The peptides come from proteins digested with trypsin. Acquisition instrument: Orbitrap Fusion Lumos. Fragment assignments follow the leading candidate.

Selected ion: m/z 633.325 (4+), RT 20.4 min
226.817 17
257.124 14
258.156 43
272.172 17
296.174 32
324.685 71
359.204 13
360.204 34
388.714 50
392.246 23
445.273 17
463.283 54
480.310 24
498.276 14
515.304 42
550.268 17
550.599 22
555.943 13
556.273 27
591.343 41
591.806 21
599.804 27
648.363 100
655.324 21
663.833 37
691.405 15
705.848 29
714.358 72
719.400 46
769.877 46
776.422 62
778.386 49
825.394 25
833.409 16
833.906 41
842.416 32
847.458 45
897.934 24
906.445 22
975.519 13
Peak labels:
m/z 272.172: y2+ +PR
m/z 515.304: y4+ +SR
m/z 258.156: y4++
m/z 599.804: y11++
m/z 663.833: y12++ +Q
m/z 714.358: y13++ +T
m/z 778.386: y14++ +Q
m/z 842.416: y15++ +Q
m/z 906.445: y17++ +GA
m/z 392.246: b1+ +(+304.21)-S
m/z 463.283: b2+ +A
m/z 591.343: b3+ +Q
m/z 648.363: b4+ +G
m/z 719.400: b5+ +A
m/z 776.422: b6+ +G
m/z 847.458: b7+ +A
m/z 975.519: b8+ +Q
m/z 498.276: y4-NH3+
m/z 655.324: y12-NH3++
m/z 705.848: y13-NH3++
m/z 769.877: y14-NH3++
m/z 833.409: y15-H2O++
m/z 833.906: y15-NH3++
m/z 897.934: y17-NH3++
m/z 445.273: b2-H2O+
m/z 691.405: a5+
m/z 257.124: internal-QQ
Ranked matches:
* (+304.21)-SAQGAGAQQTQGGGQRP(+15.99)DSRPR (prob. 0.65)